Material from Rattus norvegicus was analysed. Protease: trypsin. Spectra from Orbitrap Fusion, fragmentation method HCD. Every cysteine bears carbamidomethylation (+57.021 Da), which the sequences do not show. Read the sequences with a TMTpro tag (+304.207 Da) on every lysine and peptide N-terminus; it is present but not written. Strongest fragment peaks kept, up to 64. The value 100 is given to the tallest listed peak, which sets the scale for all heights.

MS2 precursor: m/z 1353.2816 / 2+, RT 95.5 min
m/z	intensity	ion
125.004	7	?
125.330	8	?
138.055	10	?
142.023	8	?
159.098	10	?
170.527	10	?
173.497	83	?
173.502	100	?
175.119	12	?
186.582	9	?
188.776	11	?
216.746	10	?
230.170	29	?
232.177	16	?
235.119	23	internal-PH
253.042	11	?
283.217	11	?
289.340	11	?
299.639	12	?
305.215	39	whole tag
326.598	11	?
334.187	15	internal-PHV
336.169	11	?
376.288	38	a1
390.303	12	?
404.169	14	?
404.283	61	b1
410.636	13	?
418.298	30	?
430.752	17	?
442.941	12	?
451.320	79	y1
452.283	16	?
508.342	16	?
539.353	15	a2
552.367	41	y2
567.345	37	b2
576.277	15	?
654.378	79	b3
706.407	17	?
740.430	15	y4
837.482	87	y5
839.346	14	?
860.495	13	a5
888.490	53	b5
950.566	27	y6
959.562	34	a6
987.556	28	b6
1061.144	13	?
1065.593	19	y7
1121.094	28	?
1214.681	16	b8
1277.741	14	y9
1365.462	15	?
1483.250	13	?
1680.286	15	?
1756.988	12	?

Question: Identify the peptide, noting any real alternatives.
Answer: VYSPHVLNLTLVDLPGMTK
Confidence: very strong, 99%

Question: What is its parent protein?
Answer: Dynamin-1 (Dnm1, P21575), residues 124 to 142.

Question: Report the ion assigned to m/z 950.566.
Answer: m/z 950.566 is y6: the last 6 residues (LPGMTK), charge 1+.

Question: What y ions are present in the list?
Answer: y1, y2, y4, y5, y6, y7 and y9.

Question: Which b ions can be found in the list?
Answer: b1, b2, b3, b5, b6 and b8.